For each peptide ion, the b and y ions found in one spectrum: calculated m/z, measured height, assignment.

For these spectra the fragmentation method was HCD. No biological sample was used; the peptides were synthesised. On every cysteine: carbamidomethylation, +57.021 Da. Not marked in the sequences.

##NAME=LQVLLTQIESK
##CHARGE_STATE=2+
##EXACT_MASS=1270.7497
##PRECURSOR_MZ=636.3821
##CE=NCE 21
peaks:
147.113  2 = y1 / 234.145  10 = y2 / 242.150  100 = b2 / 341.218  50 = b3 /
363.187  7 = y3 / 454.302  21 = b4 / 476.271  7 = y4 / 515.811  5 = y9(2+) /
567.386  18 = b5 / 579.840  9 = y10(2+) / 604.330  10 = y5 / 668.434  4 = b6 /
705.378  41 = y6 / 796.493  3 = b7 / 818.462  37 = y7 / 909.577  4 = b8 /
931.546  54 = y8 / 1030.614  87 = y9 / 1038.619  5 = b9 / 1125.651  1 = b10 /
1158.673  1 = y10

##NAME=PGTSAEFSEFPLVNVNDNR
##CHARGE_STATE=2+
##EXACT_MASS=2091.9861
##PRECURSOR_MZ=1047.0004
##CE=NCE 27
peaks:
155.081  3 = b2 / 175.119  5 = y1 / 256.129  9 = b3 / 289.162  25 = y2 /
343.161  7 = b4 / 404.189  4 = y3 / 414.198  10 = b5 / 518.232  17 = y4 /
543.241  28 = b6 / 617.300  8 = y5 / 690.309  18 = b7 / 731.343  38 = y6 /
777.341  8 = b8 / 830.411  13 = y7 / 906.384  24 = b9 / 943.496  6 = y8 /
1040.548  100 = y9 / 1053.452  30 = b10 / 1187.617  33 = y10 / 1263.589  4 = b12 /
1316.659  16 = y11 / 1362.658  10 = b13 / 1403.691  31 = y12 / 1476.701  3 = b14 /
1550.760  20 = y13 / 1575.769  3 = b15 / 1679.802  7 = y14

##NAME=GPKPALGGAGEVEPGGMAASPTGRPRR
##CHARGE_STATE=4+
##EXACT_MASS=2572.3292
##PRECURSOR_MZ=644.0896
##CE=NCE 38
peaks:
155.081  14 = b2 / 175.119  53 = y1 / 283.176  11 = b3 / 339.700  2 = b8(2+) /
375.219  2 = b9(2+) / 380.229  1 = b4 / 403.730  3 = b10(2+) / 420.252  3 = y7(2+) /
428.273  4 = y3 / 451.266  5 = b5 / 463.768  4 = y8(2+) / 468.251  6 = b11(2+) /
470.918  20 = y14(3+) / 499.286  11 = y9(2+) / 517.785  1 = b12(2+) / 534.805  21 = y10(2+) /
564.350  10 = b6 / 582.306  1 = b13(2+) / 600.325  7 = y11(2+) / 621.372  4 = b7 /
628.836  19 = y12(2+) / 657.346  44 = y13(2+) / 678.393  10 = b8 / 687.854  1 = b16(2+) /
705.873  100 = y14(2+) / 708.364  1 = y22(3+) / 749.430  10 = b9 / 753.375  5 = b17(2+) /
764.394  1 = y24(3+) / 770.394  15 = y15(2+) / 806.452  11 = b10 / 819.928  6 = y16(2+) /
884.450  1 = y17(2+) / 912.960  2 = y18(2+) / 935.495  22 = b11 / 1005.500  2 = y21(2+) /
1034.563  6 = b12 / 1097.561  2 = y23(2+) / 1163.605  7 = b13

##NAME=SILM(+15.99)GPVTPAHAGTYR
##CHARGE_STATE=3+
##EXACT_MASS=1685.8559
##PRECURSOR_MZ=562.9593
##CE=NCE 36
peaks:
175.119  6 = y1 / 201.123  42 = b2 / 314.207  14 = b3 / 338.182  3 = y2 /
352.677  18 = y6(2+) / 388.196  4 = y7(2+) / 436.722  23 = y8(2+) / 439.230  1 = y3 /
461.243  1 = b4 / 487.246  22 = y9(2+) / 496.251  16 = y4 / 536.780  1 = y10(2+) /
567.289  28 = y5 / 585.307  10 = y11(2+) / 596.313  1 = b12(2+) / 613.817  16 = y12(2+) /
615.317  1 = b6 / 687.335  5 = y13(2+) / 704.347  16 = y6 / 714.385  1 = b7 /
743.877  1 = y14(2+) / 775.385  10 = y7 / 872.437  100 = y8 / 973.485  26 = y9 /
1072.553  8 = y10 / 1169.606  3 = y11 / 1226.628  9 = y12

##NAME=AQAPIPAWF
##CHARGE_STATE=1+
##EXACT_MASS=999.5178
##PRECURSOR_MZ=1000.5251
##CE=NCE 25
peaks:
200.103  3 = b2 / 271.140  7 = b3 / 352.166  14 = y2 / 368.193  5 = b4 /
423.203  1 = y3 / 481.277  14 = b5 / 520.255  100 = y4 / 578.330  2 = b6 /
633.340  1 = y5 / 649.367  12 = b7 / 730.392  23 = y6 / 801.429  9 = y7 /
835.446  13 = b8 / 929.488  1 = y8

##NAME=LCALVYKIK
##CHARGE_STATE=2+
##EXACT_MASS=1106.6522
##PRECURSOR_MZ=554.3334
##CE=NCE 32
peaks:
147.113  14 = y1 / 260.197  12 = y2 / 274.122  56 = b2 / 345.159  52 = b3 /
382.257  1 = y6(2+) / 388.292  16 = y3 / 417.776  1 = y7(2+) / 458.243  7 = b4 /
497.791  40 = y8(2+) / 551.355  38 = y4 / 557.312  4 = b5 / 650.424  38 = y5 /
720.375  2 = b6 / 763.508  44 = y6 / 834.545  100 = y7 / 848.470  8 = b7 /
961.554  3 = b8 / 994.575  29 = y8

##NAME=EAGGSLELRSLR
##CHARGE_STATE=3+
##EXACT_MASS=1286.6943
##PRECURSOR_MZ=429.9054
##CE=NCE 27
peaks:
175.119  6 = y1 / 322.714  9 = y5(2+) / 387.235  19 = y6(2+) / 443.777  26 = y7(2+) /
487.293  33 = y8(2+) / 515.804  27 = y9(2+) / 544.315  100 = y10(2+) / 579.833  9 = y11(2+)

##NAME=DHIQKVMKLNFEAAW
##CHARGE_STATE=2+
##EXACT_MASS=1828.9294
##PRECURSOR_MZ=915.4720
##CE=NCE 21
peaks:
205.097  2 = y1 / 253.093  6 = b2 / 276.134  2 = y2 / 366.177  8 = b3 /
476.214  2 = y4 / 494.236  5 = b4 / 622.331  4 = b5 / 677.869  4 = b11(2+) /
721.399  5 = b6 / 737.325  4 = y6 / 742.390  18 = b12(2+) / 777.909  37 = b13(2+) /
789.429  4 = y13(2+) / 813.427  100 = b14(2+) / 850.409  3 = y7 / 852.440  7 = b7 /
857.958  24 = y14(2+) / 978.504  4 = y8 / 980.535  6 = b8 / 1109.545  4 = y9 /
1207.662  3 = b10 / 1208.613  4 = y10

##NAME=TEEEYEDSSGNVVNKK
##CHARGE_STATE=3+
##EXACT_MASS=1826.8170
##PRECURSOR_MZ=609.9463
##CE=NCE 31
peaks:
147.113  7 = y1 / 231.098  81 = b2 / 275.208  8 = y2 / 360.140  10 = b3 /
379.730  4 = y7(2+) / 389.251  16 = y3 / 423.246  3 = y8(2+) / 466.762  13 = y9(2+) /
488.319  16 = y4 / 489.183  6 = b4 / 524.275  15 = y10(2+) / 587.388  6 = y5 /
588.796  24 = y11(2+) / 670.328  51 = y12(2+) / 701.430  5 = y6 / 734.849  35 = y13(2+) /
758.452  14 = y7 / 799.371  100 = y14(2+) / 845.484  12 = y8 / 863.892  17 = y15(2+) /
896.316  2 = b7 / 932.516  16 = y9 / 1047.543  17 = y10 / 1176.585  10 = y11 /
1339.649  3 = y12

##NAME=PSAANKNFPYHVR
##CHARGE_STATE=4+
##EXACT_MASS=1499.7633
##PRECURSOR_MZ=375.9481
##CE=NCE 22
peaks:
175.119  7 = y1 / 185.092  8 = b2 / 206.127  13 = y3(2+) / 224.459  1 = y5(3+) /
256.129  7 = b3 / 274.187  23 = y2 / 285.156  2 = b6(2+) / 287.658  3 = y4(2+) /
311.496  2 = y7(3+) / 327.166  11 = b4 / 336.185  46 = y5(2+) / 342.177  3 = b7(2+) /
354.194  8 = y8(3+) / 392.209  3 = y9(3+) / 409.719  33 = y6(2+) / 409.868  5 = b11(3+) /
411.246  43 = y3 / 415.711  14 = b8(2+) / 415.888  12 = y10(3+) / 439.567  36 = y11(3+) /
441.209  6 = b5 / 464.238  11 = b9(2+) / 466.741  20 = y7(2+) / 468.577  100 = y12(3+) /
530.788  8 = y8(2+) / 545.769  4 = b10(2+) / 569.304  7 = b6 / 574.310  17 = y4 /
587.809  8 = y9(2+) / 614.299  1 = b11(2+) / 623.328  21 = y10(2+) / 658.847  3 = y11(2+) /
671.362  39 = y5 / 683.347  1 = b7 / 818.431  4 = y6 / 830.416  1 = b8 /
932.474  2 = y7